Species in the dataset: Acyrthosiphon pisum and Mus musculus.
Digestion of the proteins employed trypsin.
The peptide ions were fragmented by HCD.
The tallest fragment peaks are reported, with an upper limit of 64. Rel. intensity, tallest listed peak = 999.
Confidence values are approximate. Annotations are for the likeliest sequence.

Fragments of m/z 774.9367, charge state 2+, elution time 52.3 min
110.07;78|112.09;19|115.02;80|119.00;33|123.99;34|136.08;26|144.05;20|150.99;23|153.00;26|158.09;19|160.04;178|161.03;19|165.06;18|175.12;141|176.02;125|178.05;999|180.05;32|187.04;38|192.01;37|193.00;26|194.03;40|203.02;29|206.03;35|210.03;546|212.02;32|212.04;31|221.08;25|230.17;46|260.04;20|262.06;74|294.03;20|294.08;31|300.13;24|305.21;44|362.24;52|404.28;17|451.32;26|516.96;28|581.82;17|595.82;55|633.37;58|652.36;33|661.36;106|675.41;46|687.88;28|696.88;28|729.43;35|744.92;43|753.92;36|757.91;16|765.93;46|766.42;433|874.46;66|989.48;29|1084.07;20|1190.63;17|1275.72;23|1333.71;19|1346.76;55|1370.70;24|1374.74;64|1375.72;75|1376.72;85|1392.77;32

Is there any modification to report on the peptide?
Yes. Modification(s): a TMTpro tag on the N-terminus and carbamidomethylation on C6.

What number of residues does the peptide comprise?
It contains 11 residues.

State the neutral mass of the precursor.
1547.859 Da, where the mass equals 2 times (m/z − 1.00728).

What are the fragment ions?
175.12 y1, 874.46 y8, 989.48 y9, 404.28 b1, 675.41 b3, 1190.63 b8, 595.82 b8++, 652.36 b9++, 687.88 b10++, 158.09 y1-NH3, 765.93 precursor-H2O++, 766.42 precursor-NH3++, 112.09 immonium R-NH3, 305.21 tag ion

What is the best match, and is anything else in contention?
[TMTpro]-VRDNIC[Carbamidomethyl]GALAR
Reliability: 99%

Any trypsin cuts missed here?
1, namely after R2.

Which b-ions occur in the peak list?
b1, b3, b8, b9 and b10.

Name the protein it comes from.
Importin-4 (Ipo4, Q8VI75, Mus musculus), residues 958 to 968.

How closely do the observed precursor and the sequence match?
With a calculated m/z of 774.9336, the error comes to +4.0 ppm.